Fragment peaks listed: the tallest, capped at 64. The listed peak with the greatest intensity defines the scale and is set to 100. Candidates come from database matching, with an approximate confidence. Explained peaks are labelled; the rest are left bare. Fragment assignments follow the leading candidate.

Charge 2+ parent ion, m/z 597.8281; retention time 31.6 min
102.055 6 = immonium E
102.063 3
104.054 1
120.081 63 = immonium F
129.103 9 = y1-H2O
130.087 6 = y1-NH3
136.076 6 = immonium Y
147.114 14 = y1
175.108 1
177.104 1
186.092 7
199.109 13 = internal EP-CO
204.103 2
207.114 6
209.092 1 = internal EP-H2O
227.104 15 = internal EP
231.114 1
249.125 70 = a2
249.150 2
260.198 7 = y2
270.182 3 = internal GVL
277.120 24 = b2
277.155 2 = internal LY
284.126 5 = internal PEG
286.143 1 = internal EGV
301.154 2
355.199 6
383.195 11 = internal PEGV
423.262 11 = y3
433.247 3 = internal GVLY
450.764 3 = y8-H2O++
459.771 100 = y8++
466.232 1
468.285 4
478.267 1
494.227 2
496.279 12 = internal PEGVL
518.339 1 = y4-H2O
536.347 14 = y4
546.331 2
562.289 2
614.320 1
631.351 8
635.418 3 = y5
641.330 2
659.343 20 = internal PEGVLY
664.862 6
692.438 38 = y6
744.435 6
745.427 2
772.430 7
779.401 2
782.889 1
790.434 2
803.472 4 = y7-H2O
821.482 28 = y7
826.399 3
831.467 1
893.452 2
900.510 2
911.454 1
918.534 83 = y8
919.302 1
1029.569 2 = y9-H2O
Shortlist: {"FEPEGVLYLK": "99%"}
Modified residues: none
Molecular formula: C58H87N11O16
Calculated monoisotopic mass: 1193.6332 Da
Explained intensity: 86%
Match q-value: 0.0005
Order taken from the database: F1-E2

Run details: Source organism: Desulfofundulus sp. TPOSR. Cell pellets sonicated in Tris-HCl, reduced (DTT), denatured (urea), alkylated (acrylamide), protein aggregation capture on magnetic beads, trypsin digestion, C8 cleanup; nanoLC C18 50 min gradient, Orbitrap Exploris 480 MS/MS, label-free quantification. Conditions of this sample: strain: TPOSR (DSM 110707); genome: GCF_011393055.1; material: cells; time: mid-exponential phase. Enzyme used for proteolysis: trypsin. Instrument: Orbitrap Exploris 480, HCD.